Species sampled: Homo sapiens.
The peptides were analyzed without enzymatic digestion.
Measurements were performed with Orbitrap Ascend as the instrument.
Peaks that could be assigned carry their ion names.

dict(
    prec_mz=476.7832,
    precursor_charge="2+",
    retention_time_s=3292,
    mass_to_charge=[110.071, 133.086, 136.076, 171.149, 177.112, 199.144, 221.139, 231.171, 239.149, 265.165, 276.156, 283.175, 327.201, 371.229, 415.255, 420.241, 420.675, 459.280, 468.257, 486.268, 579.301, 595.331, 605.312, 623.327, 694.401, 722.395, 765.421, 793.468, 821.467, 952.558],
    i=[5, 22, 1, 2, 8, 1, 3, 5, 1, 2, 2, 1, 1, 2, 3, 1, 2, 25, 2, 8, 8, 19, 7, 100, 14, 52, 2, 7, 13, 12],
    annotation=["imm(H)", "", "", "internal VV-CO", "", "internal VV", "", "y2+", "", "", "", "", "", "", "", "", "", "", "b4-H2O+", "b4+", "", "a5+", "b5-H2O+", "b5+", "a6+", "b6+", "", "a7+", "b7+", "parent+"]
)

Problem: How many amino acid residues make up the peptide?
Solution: It contains 8 residues.

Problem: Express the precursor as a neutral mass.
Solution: From (m/z − 1.00728) × 2 we get 951.552 Da.

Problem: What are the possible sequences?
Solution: RDITHVVL - 99%